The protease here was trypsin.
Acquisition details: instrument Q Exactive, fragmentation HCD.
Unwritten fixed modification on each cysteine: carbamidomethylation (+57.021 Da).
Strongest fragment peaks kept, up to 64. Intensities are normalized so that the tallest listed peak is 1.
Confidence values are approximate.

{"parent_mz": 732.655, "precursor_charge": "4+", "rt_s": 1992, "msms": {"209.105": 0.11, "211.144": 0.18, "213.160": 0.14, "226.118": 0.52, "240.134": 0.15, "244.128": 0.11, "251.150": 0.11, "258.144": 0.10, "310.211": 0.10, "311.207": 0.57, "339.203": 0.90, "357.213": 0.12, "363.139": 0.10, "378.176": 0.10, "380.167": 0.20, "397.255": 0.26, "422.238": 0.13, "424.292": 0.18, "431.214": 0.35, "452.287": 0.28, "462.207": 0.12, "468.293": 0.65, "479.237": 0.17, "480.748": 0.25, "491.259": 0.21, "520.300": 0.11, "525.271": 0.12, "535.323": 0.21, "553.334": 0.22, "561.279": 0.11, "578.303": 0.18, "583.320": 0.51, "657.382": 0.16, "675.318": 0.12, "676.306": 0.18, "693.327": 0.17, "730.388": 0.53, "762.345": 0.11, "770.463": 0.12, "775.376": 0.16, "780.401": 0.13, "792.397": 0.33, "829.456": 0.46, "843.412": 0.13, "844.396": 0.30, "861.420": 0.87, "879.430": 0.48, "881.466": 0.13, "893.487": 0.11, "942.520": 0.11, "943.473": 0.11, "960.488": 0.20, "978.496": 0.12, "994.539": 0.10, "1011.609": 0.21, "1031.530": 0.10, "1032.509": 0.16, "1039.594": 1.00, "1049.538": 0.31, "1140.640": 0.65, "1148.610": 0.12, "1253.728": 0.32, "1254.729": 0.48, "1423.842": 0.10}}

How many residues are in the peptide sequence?
Number of residues: 28.

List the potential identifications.
* QNHVVDVSVAVSTPAGLITPIVFN[Deamidated]AHIK, 99%

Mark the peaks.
{"y9": 1039.59, "int(PAGL)": 339.20, "b8-H2O": 861.42, "y4": 468.29, "y10": 1140.64, "y6": 730.39, "int(PAG)": 226.12, "y5": 583.32, "b8": 879.43, "y11 M+1": 1254.73, "y7": 829.46, "b8-H2O 2+": 431.21, "b7": 792.40, "y11": 1253.73, "b10": 1049.54, "int(PAGLI)": 452.29, "y3": 397.26, "b9-H2O 2+": 480.75, "int(PAGLIT)": 553.33, "b9-H2O": 960.49, "b3": 380.17, "b6-NH3": 676.31, "int(PI)": 211.14, "b5": 578.30, "b6": 693.33, "b4": 479.24, "b7-NH3": 775.38, "b10-NH3": 1032.51, "int(SVA-H2O)": 240.13, "int(IV)": 213.16, "b9": 978.50, "b6-H2O": 675.32, "b10 2+": 525.27, "int(VSVA)": 357.21, "b4-NH3": 462.21, "b11": 1148.61, "y9 2+": 520.30, "int(HI)": 251.15, "b5-NH3": 561.28, "int(AH)": 209.11, "int(SVA)": 258.14, "b10-H2O": 1031.53, "int(PIV)": 310.21, "y13": 1423.84, "b3-NH3": 363.14}

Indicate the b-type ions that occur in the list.
b3, b4, b5, b6, b7, b8, b9, b10 and b11.